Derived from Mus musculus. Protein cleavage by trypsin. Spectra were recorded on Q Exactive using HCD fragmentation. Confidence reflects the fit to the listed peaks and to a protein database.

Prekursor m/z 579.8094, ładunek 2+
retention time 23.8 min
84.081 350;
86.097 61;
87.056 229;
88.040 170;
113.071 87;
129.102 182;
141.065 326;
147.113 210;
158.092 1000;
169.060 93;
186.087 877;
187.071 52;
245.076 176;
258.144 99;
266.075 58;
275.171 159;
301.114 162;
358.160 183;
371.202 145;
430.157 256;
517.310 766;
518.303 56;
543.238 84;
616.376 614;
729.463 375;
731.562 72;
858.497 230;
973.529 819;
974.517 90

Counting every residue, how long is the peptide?
Peptide length = 9 residues.

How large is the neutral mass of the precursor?
The expression (m/z − 1.00728) × 2 evaluates to 1157.604 Da.

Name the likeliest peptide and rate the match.
NADELVK[+114.0429]QK, probability 99%

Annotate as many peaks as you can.
immonium K-NH3	84.081
immonium L/I	86.097
a1	87.056
immonium D	88.040
y1-H2O	129.102
y1	147.113
a2	158.092
b2-NH3	169.060
b2	186.087
AD internal	187.071
DE internal	245.076
y2-NH3	258.144
y2	275.171
b3	301.114
DEL internal	358.160
K[+114.0429]Q internal	371.202
b4	430.157
y3	517.310
b5	543.238
y4	616.376
y5	729.463
y6	858.497
y7	973.529